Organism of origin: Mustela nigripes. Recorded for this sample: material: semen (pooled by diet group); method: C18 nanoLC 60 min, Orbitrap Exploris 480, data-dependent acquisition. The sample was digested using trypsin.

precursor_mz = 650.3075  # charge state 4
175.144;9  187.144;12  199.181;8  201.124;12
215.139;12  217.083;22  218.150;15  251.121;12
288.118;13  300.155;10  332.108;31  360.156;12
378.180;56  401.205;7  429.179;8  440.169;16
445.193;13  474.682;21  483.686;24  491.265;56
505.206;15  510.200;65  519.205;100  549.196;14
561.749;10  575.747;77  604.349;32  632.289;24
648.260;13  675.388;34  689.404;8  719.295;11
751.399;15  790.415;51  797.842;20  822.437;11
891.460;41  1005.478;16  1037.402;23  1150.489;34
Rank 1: NHC(cam)HVAC(cam)SALITDDLTDAIIC(cam)AK
Match probability: 0.99
Theoretical neutral mass: 2597.2036 Da | Bond coverage: 16 of 22 | Protein match: Lysozyme-like protein 1 (LOC101675016, M3YUE9) | Protein positions: 92-114 | Measured neutral mass: 2597.201 Da | Stretches of unproven order: N1-H4, T12-D14, A22-K23
Peak identities: 519.21: b9^2+; 575.75: b10^2+; 510.20: b9-18^2+; 378.18: y3; 491.27: y4; 790.42: y7; 891.46: y8; 675.39: y6; 1150.49: b10; 604.35: y5; 332.11: TDD internal; 483.69: b8^2+; 632.29: b11^2+; 1037.40: b9; 217.08: TD internal; 474.68: b8-18^2+; 797.84: b14^2+; 440.17: b7^2+; 218.15: y2; 549.20: b4; 288.12: TDA internal; 648.26: b5; 445.19: ITDD internal; 187.14: IT-28 internal; 360.16: b6^2+; 215.14: IT internal; 201.12: y2-17; 300.16: DAI internal; 401.21: LTDA internal